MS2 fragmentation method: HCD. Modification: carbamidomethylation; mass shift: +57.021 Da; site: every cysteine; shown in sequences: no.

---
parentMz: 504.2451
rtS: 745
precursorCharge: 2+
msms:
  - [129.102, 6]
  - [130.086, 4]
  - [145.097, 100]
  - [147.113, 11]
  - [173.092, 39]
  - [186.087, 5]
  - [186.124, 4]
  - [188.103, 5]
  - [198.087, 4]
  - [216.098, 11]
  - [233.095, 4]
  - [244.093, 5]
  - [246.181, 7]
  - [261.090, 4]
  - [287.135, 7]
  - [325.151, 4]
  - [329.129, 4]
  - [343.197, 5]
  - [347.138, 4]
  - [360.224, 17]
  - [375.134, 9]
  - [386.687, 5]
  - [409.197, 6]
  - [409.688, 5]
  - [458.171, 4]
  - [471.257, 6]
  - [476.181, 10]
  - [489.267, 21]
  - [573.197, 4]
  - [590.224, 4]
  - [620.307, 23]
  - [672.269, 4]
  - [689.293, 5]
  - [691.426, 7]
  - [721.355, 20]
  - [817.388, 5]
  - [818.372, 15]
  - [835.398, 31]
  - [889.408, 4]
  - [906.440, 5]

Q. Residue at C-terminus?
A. It is lysine (K).

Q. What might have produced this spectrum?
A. TANTMENVK
Estimated probability: 0.99

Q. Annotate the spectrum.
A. y1-18 = 129.102 | y1-17 = 130.086 | a2 = 145.097 | y1 = 147.113 | b2 = 173.092 | internal AN = 186.087 | internal NT-28 = 188.103 | internal NT-18 = 198.087 | internal NT = 216.098 | internal TM = 233.095 | internal EN = 244.093 | y2 = 246.181 | internal ME = 261.090 | b3 = 287.135 | internal NTM-18 = 329.129 | y3-17 = 343.197 | internal NTM = 347.138 | y3 = 360.224 | internal MEN = 375.134 | y7-18^2 = 409.197 | y7-17^2 = 409.688 | y4-18 = 471.257 | internal NTME = 476.181 | y4 = 489.267 | y5 = 620.307 | y6 = 721.355 | y7-18 = 817.388 | y7-17 = 818.372 | y7 = 835.398 | y8-17 = 889.408 | y8 = 906.440

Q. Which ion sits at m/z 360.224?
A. The signal at m/z 360.224 corresponds to y3, namely the last 3 residues (NVK), charge 1+.

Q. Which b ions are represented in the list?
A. b2 and b3.

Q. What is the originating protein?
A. Splicing factor 1 (SF1, Q15637), residues 208 to 216.

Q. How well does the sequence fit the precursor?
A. Calculation gives m/z 504.2449, hence an error of +0.3 ppm.